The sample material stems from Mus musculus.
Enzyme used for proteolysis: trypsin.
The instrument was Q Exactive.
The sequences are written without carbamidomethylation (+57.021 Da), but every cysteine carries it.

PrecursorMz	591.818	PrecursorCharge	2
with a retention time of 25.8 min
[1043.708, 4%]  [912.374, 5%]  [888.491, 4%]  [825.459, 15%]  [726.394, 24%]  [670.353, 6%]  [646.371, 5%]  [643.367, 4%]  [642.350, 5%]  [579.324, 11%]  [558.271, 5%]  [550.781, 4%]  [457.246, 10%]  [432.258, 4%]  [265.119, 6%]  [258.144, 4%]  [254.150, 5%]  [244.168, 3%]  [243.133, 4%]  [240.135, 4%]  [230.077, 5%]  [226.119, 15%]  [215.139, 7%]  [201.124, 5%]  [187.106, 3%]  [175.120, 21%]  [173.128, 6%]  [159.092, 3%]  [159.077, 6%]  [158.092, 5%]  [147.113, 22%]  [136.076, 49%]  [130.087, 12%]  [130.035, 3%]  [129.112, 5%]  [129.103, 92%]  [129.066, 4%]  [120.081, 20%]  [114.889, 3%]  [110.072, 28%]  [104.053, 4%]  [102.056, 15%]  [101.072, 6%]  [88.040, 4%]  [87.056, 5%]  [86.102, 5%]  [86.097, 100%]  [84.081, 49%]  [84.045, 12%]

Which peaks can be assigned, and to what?
84.081 imm. K-NH3; 87.056 a1+; 88.040 imm. D; 120.081 imm. F; 158.092 y1-NH3+; 175.120 y1+; 230.077 b2+; 432.258 y4+; 457.246 b4+; 579.324 y5+; 726.394 y6+; 825.459 y7+

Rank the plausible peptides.
- NDKVFFASVR: secure

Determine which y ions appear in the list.
y1, y4, y5, y6 and y7.

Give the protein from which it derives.
Traf2 and NCK-interacting protein kinase (Tnik, P83510), residues 1294 to 1303 (other genes whose proteins hold it: 3).

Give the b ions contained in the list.
b2 and b4.

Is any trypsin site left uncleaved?
Yes: after K3 (1 in all).